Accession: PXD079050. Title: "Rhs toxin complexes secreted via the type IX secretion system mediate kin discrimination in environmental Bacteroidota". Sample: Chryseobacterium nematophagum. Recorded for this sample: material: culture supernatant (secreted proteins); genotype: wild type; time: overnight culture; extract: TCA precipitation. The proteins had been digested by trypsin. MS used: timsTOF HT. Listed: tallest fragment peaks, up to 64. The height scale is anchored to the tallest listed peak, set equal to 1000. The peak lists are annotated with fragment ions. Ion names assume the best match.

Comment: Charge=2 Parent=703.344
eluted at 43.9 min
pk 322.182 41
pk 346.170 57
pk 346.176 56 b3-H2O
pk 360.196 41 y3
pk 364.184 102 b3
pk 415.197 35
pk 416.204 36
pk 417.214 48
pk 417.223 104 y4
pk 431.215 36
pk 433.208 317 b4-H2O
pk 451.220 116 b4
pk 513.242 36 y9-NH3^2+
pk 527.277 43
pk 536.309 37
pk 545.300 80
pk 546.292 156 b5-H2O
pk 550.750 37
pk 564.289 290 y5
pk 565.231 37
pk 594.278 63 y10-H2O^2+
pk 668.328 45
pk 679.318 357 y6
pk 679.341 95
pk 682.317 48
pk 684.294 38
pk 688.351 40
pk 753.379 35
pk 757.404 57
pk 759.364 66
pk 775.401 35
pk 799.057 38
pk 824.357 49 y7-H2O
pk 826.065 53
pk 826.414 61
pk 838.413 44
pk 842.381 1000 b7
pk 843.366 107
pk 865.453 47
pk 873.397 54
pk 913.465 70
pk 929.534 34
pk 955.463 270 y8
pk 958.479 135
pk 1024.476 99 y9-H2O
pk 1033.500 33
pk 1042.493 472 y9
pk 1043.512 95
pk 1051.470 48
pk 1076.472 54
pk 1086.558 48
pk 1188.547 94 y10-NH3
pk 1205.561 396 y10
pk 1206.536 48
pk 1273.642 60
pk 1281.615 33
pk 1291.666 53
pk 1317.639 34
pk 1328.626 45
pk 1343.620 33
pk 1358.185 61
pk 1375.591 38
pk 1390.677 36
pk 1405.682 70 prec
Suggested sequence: SIYSIYDFGGQR [very strong, 99%]
Matched intensity: 64%; Bonds covered: 7 of 11; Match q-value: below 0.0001